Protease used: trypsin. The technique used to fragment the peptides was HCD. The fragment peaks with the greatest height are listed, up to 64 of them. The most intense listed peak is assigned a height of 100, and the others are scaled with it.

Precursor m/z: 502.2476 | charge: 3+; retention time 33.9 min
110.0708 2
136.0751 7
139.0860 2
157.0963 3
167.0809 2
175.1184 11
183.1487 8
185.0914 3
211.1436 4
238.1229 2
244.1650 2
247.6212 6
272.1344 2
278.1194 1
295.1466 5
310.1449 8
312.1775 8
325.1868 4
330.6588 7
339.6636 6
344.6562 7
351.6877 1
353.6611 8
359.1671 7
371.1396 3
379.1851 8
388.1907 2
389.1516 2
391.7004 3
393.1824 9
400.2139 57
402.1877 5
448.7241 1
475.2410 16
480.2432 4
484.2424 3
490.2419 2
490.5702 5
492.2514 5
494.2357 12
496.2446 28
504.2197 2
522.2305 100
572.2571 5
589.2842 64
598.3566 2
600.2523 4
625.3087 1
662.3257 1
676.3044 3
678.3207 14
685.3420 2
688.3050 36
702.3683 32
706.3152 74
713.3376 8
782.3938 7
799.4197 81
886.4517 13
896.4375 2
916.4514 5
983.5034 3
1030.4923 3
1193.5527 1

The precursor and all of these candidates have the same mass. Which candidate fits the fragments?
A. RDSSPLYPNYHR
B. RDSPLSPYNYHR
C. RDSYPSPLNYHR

It's C: RDSYPSPLNYHR. b and y ions with a match: 11 for A, 11 for B and 23 for C.

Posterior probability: 0.99
Annotated peaks: 522.2305 -> b4, 799.4197 -> y6, 706.3152 -> b6, 589.2842 -> y4, 400.2139 -> y6^2+, 688.3050 -> b6-H2O, 702.3683 -> y5, 496.2446 -> precursor-H2O^3+, 475.2410 -> y3, 678.3207 -> a6, 886.4517 -> y7, 494.2357 -> a4, 175.1184 -> y1, 393.1824 -> b7-H2O^2+, 310.1449 -> b5^2+, 353.6611 -> b6^2+, 183.1487 -> internal PL-CO, 312.1775 -> y2, 344.6562 -> b6-H2O^2+, 359.1671 -> b3, 782.3938 -> y6-NH3, 136.0751 -> imm. Y, 492.2514 -> y8^2+, 402.1877 -> b7^2+, 916.4514 -> b8, 295.1466 -> y4^2+, 572.2571 -> y4-NH3, 325.1868 -> internal PLN, 211.1436 -> internal PL, 1030.4923 -> b9, 983.5034 -> y8, 391.7004 -> y6-NH3^2+, 157.0963 -> internal PS-CO, 185.0914 -> internal PS, 110.0708 -> imm. H, 685.3420 -> y5-NH3, 272.1344 -> b2, 167.0809 -> internal PS-H2O, 504.2197 -> b4-H2O, 238.1229 -> y3^2+, 1193.5527 -> b10, 351.6877 -> y5^2+, 625.3087 -> internal PLNYH